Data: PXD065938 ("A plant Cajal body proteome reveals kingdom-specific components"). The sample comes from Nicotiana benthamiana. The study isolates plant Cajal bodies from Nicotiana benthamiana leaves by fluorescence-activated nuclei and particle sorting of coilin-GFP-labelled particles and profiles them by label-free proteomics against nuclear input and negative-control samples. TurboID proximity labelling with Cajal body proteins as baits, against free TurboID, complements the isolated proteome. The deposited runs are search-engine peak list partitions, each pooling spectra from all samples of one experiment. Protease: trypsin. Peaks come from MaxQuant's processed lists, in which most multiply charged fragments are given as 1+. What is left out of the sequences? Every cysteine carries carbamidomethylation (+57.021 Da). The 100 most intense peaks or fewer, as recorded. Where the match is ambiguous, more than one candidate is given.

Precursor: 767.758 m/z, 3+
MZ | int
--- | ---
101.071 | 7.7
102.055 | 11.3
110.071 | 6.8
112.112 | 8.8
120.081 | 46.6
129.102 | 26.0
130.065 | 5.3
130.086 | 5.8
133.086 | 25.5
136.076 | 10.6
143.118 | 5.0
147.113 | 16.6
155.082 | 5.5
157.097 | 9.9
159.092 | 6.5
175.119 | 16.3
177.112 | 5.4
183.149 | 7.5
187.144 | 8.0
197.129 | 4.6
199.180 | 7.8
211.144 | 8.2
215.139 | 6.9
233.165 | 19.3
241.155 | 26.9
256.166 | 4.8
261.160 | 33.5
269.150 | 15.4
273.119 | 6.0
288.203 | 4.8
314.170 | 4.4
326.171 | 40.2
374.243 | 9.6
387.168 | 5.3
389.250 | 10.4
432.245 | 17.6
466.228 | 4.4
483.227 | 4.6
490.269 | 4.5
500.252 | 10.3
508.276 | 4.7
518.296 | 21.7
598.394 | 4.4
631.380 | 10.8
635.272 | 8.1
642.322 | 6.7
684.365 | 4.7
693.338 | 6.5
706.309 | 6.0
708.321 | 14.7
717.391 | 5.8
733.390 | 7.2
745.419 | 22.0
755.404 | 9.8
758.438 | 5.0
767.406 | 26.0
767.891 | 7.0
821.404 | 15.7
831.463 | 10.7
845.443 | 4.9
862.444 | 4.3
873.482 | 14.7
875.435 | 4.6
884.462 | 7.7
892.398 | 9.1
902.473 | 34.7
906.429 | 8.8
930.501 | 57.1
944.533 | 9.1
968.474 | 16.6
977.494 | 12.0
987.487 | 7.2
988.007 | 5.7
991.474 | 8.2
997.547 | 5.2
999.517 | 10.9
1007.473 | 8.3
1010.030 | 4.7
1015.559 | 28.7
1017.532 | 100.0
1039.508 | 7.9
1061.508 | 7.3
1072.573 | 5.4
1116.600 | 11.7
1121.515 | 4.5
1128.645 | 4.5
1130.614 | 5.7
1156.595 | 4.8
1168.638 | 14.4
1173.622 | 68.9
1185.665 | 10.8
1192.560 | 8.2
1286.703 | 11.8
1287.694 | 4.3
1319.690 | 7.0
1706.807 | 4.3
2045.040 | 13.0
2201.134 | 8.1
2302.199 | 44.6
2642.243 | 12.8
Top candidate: FLIAGSQAGGLIGVSGQNIETLR (prob. 0.99)
Mods: none; Calculated mass: 2300.2488 Da; Explained intensity: 52%; Bonds covered: 17 of 22; Observed mass: 2300.252 Da
Peak labels: 1017.53 y9, 1173.62 y11, 930.50 y8, 120.08 Imm-F, 902.47 b10, 261.16 b2, 1015.56 b11, 129.10 int GV-CO, 745.42 y6, 518.30 y4, 233.17 a2, 175.12 y1, 873.48 y7, 1168.64 b13-NH3, 1286.70 y12, 1116.60 y10, 102.06 Imm-E, 999.52 y9-H2O, 1185.67 b13, 631.38 y5, 389.25 y3, 157.10 int GV, 374.24 b3, 187.14 int TL-CO, 101.07 Imm-Q, 884.46 b10-H2O, 215.14 int TL, 273.12 int GSQ, 717.39 b7, 997.55 b11-H2O, 845.44 b9, 1156.60 y11-NH3, 288.20 y2, 197.13 int TL-H2O, 1128.65 b12